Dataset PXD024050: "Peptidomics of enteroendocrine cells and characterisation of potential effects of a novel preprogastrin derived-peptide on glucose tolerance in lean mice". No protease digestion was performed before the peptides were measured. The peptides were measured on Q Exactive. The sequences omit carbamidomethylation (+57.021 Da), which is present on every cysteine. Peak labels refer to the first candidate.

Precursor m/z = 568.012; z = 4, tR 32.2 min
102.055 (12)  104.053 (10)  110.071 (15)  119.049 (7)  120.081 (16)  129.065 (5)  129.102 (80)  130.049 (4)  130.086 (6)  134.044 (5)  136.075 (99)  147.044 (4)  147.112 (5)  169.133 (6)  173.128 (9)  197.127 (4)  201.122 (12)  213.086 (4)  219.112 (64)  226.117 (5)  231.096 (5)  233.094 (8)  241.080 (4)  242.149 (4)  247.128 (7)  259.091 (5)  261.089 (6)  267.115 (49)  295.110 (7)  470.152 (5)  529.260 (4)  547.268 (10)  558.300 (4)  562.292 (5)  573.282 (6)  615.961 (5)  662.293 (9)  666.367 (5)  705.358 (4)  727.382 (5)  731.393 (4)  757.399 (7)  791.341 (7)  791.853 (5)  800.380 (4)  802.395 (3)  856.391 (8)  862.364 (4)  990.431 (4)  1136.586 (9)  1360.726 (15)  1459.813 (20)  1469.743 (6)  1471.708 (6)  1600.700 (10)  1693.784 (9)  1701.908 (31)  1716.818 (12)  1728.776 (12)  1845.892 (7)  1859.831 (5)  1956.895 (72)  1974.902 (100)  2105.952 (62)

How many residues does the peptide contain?
It contains 20 residues.

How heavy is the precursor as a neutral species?
The m/z less the proton mass (1.00728), all multiplied by 4, is 2268.019 Da.

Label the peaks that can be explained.
102.055 is immonium E, 104.053 is immonium M, 129.065 is int(GA), 134.044 is y_1, 136.075 is immonium Y, 231.096 is int(EE-CO), 233.094 is int(ME-CO), 241.080 is int(EE-H2O), 242.149 is int(QL), 247.128 is y_2, 259.091 is int(EE), 261.089 is int(ME), 267.115 is a_2, 295.110 is b_2, 529.260 is y_5-H2O, 547.268 is y_5, 615.961 is y_17+++, 662.293 is y_6, 791.341 is y_7, 862.364 is y_8, 990.431 is y_10, 1469.743 is y_14-H2O, 1716.818 is y_16, 1845.892 is y_17, 1956.895 is y_18-H2O, 1974.902 is y_18, 2105.952 is y_19

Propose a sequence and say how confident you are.
YMEENDQLKKGAAEDGDKLD
ID confidence: 0.99